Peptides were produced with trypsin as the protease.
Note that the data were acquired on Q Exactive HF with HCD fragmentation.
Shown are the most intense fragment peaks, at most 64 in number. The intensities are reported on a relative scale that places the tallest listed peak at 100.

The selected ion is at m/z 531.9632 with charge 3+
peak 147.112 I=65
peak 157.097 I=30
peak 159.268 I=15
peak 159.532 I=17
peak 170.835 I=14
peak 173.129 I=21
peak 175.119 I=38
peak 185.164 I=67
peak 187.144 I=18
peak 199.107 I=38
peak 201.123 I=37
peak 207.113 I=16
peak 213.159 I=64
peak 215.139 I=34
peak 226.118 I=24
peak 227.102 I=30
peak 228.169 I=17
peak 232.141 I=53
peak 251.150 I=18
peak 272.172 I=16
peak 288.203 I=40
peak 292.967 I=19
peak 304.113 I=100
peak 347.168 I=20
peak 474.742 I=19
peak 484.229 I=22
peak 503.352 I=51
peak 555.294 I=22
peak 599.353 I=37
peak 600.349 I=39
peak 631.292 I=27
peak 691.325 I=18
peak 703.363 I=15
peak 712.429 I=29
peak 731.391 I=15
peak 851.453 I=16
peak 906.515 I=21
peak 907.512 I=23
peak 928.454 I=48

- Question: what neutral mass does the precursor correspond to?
  1592.868 Da [(m/z − 1.00728) × 3].

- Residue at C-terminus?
  Arginine, R.

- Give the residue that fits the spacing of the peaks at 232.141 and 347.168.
  gap=115.027; residue=aspartate (D); residue mass=115.027

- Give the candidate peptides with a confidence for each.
  IVVKPEPSLFHDGR - 99%

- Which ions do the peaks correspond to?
  185.164: a2; 213.159: b2; 232.141: y2; 928.454: y8; 175.119: y1; 631.292: y5; 484.229: y4; 347.168: y3

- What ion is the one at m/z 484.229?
  The identity of the m/z 484.229 peak is y4: the last 4 residues (HDGR), charge 1+.